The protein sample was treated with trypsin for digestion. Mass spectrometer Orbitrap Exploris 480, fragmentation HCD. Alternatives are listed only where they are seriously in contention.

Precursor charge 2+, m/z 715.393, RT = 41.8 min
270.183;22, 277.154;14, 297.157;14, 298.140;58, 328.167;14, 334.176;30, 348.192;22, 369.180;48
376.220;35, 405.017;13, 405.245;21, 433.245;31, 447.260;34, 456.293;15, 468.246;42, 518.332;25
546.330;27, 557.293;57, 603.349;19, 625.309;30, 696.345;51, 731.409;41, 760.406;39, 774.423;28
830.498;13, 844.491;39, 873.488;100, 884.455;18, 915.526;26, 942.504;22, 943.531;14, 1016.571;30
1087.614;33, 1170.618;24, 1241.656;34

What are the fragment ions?
* 270.183 = b3
* 298.140 = internal-PEA
* 328.167 = internal-PMV
* 334.176 = internal-GIY
* 369.180 = internal-PEAA
* 433.245 = b4
* 447.260 = internal-GIYL
* 468.246 = internal-PEAAV
* 518.332 = a5
* 546.330 = b5
* 557.293 = y6
* 774.423 = b7
* 873.488 = b8
* 884.455 = y9
* 1170.618 = b11
* 1241.656 = b12

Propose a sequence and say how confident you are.
VGIYLPMVPEAAVA (99%)

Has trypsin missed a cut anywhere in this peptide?
No.

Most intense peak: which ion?
What appears at m/z 873.488 is b8, namely the first 8 residues (VGIYLPMV), charge 1+.

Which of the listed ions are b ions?
b3, b4, b5, b7, b8, b11 and b12.